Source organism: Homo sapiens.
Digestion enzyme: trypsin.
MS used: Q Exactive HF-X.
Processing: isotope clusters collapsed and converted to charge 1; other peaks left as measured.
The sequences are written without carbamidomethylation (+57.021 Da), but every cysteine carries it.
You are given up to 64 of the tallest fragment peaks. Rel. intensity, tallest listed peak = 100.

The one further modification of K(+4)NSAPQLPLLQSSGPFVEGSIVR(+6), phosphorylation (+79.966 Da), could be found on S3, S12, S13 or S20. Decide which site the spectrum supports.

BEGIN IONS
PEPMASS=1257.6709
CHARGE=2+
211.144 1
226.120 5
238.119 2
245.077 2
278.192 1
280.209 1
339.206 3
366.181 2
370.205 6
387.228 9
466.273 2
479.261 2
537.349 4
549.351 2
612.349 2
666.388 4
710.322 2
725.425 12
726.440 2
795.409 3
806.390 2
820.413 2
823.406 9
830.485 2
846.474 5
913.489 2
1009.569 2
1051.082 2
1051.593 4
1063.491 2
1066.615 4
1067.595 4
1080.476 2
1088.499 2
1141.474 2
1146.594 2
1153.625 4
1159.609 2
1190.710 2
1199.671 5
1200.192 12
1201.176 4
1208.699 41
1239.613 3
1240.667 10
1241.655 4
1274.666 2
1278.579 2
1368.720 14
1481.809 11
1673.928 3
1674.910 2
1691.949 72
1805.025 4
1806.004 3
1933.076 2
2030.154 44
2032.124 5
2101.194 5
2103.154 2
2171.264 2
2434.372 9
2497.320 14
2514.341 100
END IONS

The modification resides on S3; written in full, K(+4)NS(ph)APQLPLLQSSGPFVEGSIVR(+6). On the basis of y13 at 1368.720, y16 at 1691.949 and y19 at 2030.154, the site that fits is S3, not S12. Looking at y13 at 1368.720, y16 at 1691.949 and y19 at 2030.154, the match is with S3, not with S13. For y13 at 1368.720, y16 at 1691.949 and y19 at 2030.154, S3 gives a match and placement on S20 gives none.

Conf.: 0.99
Marked peaks:
mz,ion
211.144,internal LP
226.120,internal PQ
280.209,y2
339.206,internal PQL
387.228,b4-98
537.349,y5
612.349,b6-98
666.388,y6
710.322,b6
725.425,b7-98
795.409,a7
806.390,b7-17
823.406,b7
846.474,y16(2+)
1009.569,y9
1051.082,y20(2+)
1051.593,y20(2+)+i
1066.615,y10
1153.625,y11
1208.699,prec-98(2+)
1240.667,y12
1274.666,b11
1368.720,y13
1481.809,y14
1673.928,y16-18
1674.910,y16-17
1691.949,y16
1805.025,y17
1933.076,y18
2030.154,y19
2101.194,y20
2514.341,prec